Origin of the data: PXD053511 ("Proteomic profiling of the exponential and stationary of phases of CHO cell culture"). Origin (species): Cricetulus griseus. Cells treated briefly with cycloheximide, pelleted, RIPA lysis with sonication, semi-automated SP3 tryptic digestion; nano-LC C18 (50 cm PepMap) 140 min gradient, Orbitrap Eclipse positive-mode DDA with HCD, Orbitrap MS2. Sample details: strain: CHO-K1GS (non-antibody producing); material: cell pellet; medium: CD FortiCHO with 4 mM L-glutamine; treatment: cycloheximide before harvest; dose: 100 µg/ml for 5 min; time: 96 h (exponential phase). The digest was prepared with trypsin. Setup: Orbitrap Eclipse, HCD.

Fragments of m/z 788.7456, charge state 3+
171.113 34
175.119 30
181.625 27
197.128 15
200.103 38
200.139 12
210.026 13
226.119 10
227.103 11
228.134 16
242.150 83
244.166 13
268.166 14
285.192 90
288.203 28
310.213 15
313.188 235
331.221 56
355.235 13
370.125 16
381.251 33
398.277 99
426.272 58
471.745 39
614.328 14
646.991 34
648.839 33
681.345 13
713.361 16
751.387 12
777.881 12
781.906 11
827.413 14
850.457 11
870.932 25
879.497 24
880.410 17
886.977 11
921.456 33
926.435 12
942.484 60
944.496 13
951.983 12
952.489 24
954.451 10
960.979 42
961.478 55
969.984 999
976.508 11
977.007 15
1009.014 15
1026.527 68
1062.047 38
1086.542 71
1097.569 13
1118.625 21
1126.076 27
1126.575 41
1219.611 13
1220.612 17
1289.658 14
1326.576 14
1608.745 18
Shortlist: {"LGAAIPTSVEEGPESQGPVVDRR": "99%"}
Modifications: none
Monoisotopic mass: 2363.2081 Da
Error: +2.9 ppm
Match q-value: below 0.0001
Measured neutral mass: 2363.215 Da
Order not fixed by the main ion series: G12-D21
Ions assigned:
m/z 171.113: b2
m/z 175.119: y1
m/z 197.128: internal PV
m/z 200.103: internal GAA
m/z 227.103: internal PE
m/z 242.150: b3
m/z 285.192: a4
m/z 313.188: b4
m/z 331.221: y2
m/z 398.277: a5
m/z 426.272: b5
m/z 648.839: y12^2
m/z 713.361: y13^2
m/z 777.881: y14^2
m/z 827.413: y15^2
m/z 870.932: y16^2
m/z 921.456: y17^2
m/z 960.979: y18-18^2
m/z 961.478: y18-17^2
m/z 969.984: y18^2
m/z 1026.527: y19^2
m/z 1062.047: y20^2
m/z 1086.542: b22-18^2
m/z 1097.569: y21^2
m/z 1126.076: y22^2
m/z 1126.575: y22^2 M+1